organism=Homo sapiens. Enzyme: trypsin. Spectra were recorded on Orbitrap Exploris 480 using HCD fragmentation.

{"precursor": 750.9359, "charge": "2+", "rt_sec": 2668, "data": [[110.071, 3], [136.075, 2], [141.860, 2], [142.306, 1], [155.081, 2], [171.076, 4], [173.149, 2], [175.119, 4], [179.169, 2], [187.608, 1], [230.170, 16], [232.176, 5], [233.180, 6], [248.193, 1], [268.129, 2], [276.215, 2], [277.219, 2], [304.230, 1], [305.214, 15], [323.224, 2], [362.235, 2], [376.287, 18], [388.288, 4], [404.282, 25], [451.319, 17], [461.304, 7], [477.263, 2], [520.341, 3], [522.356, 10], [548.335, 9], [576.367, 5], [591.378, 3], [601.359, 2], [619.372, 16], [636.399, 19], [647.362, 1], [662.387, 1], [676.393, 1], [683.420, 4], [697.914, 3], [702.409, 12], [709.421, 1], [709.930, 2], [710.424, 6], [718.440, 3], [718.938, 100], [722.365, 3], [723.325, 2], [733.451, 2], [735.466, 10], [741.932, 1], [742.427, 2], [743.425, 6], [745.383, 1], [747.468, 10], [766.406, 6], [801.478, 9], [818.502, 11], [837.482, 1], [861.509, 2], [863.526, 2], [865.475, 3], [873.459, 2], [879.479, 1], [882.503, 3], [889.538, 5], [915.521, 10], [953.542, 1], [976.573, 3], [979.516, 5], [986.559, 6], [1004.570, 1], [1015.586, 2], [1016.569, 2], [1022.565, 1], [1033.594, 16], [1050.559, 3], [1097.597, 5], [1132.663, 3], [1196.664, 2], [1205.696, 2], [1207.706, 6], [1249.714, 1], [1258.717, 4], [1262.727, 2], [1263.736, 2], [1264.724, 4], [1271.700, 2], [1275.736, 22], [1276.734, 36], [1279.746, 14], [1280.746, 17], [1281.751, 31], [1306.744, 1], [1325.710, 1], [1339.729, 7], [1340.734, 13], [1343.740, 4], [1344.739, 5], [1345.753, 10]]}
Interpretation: (tmtpro)-VGSAM(ox)VNAK(tmtpro) 99%
Modified residues: a TMTpro tag on the N-terminus, oxidation on M5 and a TMTpro tag on K9
Chemical formula: C52[13C]14H115N13[15N]4O19S
Matched intensity: 53%
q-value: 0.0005
Precursor neutral mass: 1499.857 Da
Order not fixed by the main ion series: none
Peak labels:
ion	m/z
cleaved tag	305.21
a(1)	376.29
b(1)	404.28
y(1)	451.32
b(2)	461.30
a(3)	520.34
y(2)	522.36
b(3)	548.34
a(4)	591.38
b(4)-H2O	601.36
b(4)	619.37
y(3)	636.40
b(5)-CH4SO	702.41
y(4)-NH3	718.44
precursor-CH4SO^2	718.94
y(4)	735.47
precursor-H2O^2	741.93
precursor-NH3^2	742.43
b(5)	766.41
b(6)-CH4SO	801.48
y(5)-CH4SO	818.50
a(6)	837.48
b(6)	865.48
y(5)	882.50
y(6)-CH4SO	889.54
b(7)-CH4SO	915.52
y(6)	953.54
y(7)-CH4SO	976.57
b(7)	979.52
b(8)-CH4SO	986.56
y(7)-H2O	1022.57
y(8)-CH4SO	1033.59
b(8)	1050.56
y(8)	1097.60